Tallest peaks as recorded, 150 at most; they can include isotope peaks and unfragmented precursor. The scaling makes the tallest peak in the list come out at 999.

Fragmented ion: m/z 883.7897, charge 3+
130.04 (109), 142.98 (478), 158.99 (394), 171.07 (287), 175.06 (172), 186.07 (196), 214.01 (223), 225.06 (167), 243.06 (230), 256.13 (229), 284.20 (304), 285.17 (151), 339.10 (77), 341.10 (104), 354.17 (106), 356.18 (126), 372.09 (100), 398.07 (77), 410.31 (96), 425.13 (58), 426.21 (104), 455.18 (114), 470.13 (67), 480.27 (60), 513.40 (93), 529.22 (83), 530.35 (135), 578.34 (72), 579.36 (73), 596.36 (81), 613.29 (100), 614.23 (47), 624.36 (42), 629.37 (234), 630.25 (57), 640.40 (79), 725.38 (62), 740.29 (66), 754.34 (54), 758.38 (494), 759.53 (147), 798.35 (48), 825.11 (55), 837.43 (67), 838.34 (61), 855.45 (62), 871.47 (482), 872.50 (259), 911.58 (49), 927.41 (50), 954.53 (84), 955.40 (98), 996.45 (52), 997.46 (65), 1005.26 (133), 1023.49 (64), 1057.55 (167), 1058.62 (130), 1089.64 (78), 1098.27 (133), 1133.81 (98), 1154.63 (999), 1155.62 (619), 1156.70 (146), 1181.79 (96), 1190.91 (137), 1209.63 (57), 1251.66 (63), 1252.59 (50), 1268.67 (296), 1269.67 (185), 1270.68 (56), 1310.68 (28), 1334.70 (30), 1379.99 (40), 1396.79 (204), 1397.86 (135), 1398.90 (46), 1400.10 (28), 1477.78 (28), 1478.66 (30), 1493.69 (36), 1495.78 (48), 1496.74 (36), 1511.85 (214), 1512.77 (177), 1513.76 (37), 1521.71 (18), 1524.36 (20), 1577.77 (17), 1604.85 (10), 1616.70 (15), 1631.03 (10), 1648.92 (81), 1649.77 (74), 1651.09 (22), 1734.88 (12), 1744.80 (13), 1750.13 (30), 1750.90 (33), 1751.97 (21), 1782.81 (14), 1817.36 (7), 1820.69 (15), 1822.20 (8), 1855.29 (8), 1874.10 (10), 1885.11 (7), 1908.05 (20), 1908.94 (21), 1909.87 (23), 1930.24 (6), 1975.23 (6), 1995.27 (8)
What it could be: {"GLVNAWTSATHDKNPWIEVNLQR": 0.99}
Calculated monoisotopic mass: 2648.3459 Da; Error: +0.5 ppm; Explained intensity: 64%; Backbone bonds with an ion: 17 of 22; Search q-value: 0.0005; Protein's organism: Danio rerio; Measured neutral mass: 2648.347 Da
Annotation: 175.06: y1; 530.35: y4; 629.37: y5; 758.38: y6; 871.47: y7; 1057.55: y8; 529.22: y8²⁺; 1154.63: y9; 1268.67: y10; 1396.79: y11; 1511.85: y12; 1648.92: y13; 825.11: y13²⁺; 1908.05: y16; 954.53: y16²⁺; 1005.26: y17²⁺; 1098.27: y18²⁺; 1133.81: y19²⁺; 1190.91: y20²⁺; 171.07: b2; 455.18: b5; 1495.78: b14; 1251.66: y10-NH3; 1181.79: y20-H2O²⁺; 624.36: b6-NH3; 725.38: b7-NH3; 1477.78: b14-H2O; 1478.66: b14-NH3; 142.98: a2; 356.18: a4; 613.29: a6; 158.99: imm W; 630.25: y5 13C; 759.53: y6 13C; 872.50: y7 13C; 1058.62: y8 13C; 1155.62: y9 13C; 1252.59: y10-NH3 13C; 1269.67: y10 13C; 1397.86: y11 13C; 1496.74: b14 13C; 1512.77: y12 13C; 1649.77: y13 13C; 1908.94: y16 13C

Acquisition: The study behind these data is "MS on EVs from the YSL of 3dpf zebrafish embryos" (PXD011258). Species sampled: Danio rerio. Peptides were generated by digestion with trypsin. Which instrument and fragmentation? LTQ Orbitrap and HCD. Fragment m/z values are accurate only to about 0.5.